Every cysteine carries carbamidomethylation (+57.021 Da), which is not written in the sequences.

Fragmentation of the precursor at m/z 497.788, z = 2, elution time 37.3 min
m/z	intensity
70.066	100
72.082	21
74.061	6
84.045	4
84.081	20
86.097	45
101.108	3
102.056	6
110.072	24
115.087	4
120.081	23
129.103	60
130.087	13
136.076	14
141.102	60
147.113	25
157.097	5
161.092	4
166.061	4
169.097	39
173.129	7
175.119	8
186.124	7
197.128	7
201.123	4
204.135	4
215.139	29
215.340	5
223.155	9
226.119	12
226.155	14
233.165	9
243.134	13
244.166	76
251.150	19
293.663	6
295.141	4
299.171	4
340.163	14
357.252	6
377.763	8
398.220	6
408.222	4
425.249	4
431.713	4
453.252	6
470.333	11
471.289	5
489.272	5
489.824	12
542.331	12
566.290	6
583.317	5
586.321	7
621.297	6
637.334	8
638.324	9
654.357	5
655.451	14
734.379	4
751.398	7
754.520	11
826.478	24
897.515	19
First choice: PAGNIANLPK 0.99
Modifications: none
Chemical formula: C44H75N13O13
Monoisotopic mass: 993.5607 Da
Share of listed intensity explained: 62%
Cleavages seen: 9 of 9
Protein match: Uncharacterized protein (Esi_0042_0127, D7G0T4)
Organism: Ectocarpus siliculosus
Observed mass: 993.561 Da
Fragment annotation: Imm-P 70.066, Imm-K-NH3 84.081, Imm-L/I 86.097, Imm-K 101.108, y1-H2O 129.103, y1-NH3 130.087, a2 141.102, y1 147.113, b2 169.097, b3 226.119, y2-H2O 226.155, y2 244.166, internal NIA 299.171, b4 340.163, y3 357.252, a5 425.249, b5 453.252, y4 471.289, precursor-NH3++ 489.272, y5 542.331, b7-NH3 621.297, b7 638.324, b8-NH3 734.379, y8 826.478, y9 897.515

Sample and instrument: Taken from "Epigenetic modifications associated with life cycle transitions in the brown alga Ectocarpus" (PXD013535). Derived from Ectocarpus siliculosus. Sample details: strain: Ec32; material: histones from isolated nuclei; extract: acid-extracted histones, SDS-PAGE gel band, protease digest. The proteins underwent trypsin digestion. Instrument used: Q Exactive HF-X. Fragmentation used: HCD.